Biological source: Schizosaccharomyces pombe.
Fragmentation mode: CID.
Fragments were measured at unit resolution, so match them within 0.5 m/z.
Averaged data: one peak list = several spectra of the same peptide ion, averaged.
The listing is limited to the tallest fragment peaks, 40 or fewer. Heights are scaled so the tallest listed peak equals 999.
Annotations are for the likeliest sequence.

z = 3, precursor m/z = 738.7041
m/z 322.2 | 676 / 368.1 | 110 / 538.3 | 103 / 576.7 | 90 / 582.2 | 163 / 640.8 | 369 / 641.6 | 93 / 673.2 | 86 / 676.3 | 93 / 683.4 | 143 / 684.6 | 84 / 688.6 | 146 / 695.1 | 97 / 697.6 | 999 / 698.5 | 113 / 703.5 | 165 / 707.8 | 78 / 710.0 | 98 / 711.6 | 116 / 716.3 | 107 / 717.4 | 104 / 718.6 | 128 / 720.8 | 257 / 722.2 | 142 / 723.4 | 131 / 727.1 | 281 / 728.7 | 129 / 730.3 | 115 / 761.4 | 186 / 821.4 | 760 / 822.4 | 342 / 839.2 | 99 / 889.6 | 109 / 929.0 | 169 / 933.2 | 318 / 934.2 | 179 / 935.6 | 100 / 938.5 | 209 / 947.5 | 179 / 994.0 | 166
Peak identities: 322.2 = y(2) | 538.3 = y(4) | 821.4 = y(7) | 933.2 = y(16)(2+) | 576.7 = b(9)(2+) | 640.8 = b(10)(2+) | 697.6 = b(11)(2+) | 839.2 = b(14)(2+) | 716.3 = y(6)-H2O | 889.6 = b(15)(2+) or y(15)(2+) | 822.4 = y(7) 13C
First choice: WYSQRPVYAELSPVTDFR, high, 99%
Modified residues: none
Formula: C103H148N26O29
Theoretical neutral mass: 2213.0906 Da
Matched intensity: 49%
Bond coverage: 6 of 17